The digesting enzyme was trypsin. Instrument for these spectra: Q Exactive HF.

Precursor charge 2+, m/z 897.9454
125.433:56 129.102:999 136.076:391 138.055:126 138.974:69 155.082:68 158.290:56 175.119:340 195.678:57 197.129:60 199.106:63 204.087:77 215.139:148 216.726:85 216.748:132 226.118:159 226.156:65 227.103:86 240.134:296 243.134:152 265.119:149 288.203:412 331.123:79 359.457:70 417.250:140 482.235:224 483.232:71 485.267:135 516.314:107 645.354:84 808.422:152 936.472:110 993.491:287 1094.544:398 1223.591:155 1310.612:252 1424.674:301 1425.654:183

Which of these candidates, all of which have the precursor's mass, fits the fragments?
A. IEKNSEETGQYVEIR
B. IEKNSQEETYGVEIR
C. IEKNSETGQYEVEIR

Candidate C. Matched b and y ions by option: 10 for A, 9 for B and 14 for C.

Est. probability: 99%
Matched peaks: 288.203 y2; 1094.544 y9; 136.076 immonium Y; 175.119 y1; 1424.674 y12; 993.491 y8; 1310.612 y11; 1223.591 y10; 808.422 y6; 243.134 b2; 215.139 a2; 417.250 y3; 485.267 b4; 936.472 y7; 516.314 y4; 645.354 y5; 331.123 int(NSE)